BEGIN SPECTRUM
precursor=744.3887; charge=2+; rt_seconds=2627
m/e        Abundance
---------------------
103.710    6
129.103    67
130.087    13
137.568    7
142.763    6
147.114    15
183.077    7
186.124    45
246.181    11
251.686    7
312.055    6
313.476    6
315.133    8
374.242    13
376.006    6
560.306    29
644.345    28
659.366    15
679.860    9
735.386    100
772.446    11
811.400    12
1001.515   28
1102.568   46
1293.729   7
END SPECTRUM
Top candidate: EAGKTNDLVADQVK [high]
Modifications: none
Monoisotopic mass: 1486.7627 Da
Precursor mass error: +0.1 ppm
Cleavages seen: 10 of 13
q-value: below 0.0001
From protein: Triosephosphate isomerase (tpiA, P27876)
Organism: Bacillus subtilis
Residues the ladder does not order: G3-K4, N6-D7, A10-D11
Annotation:
y1-18 129.10
y1-17 130.09
y1 147.11
b2-18 183.08
int GK 186.12
y2 246.18
y3 374.24
y5 560.31
y12^2+ 644.35
y6 659.37
y13^2+ 679.86
precursor-18^2+ 735.39
y7 772.45
b8-18 811.40
y9 1001.52
y10 1102.57

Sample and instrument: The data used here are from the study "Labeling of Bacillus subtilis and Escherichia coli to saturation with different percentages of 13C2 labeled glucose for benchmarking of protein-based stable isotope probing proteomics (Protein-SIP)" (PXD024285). The study's record names Escherichia coli and Bacillus subtilis subsp. subtilis 6051-HGW. Cleavage enzyme: trypsin. Which instrument and fragmentation? Q Exactive Plus and HCD.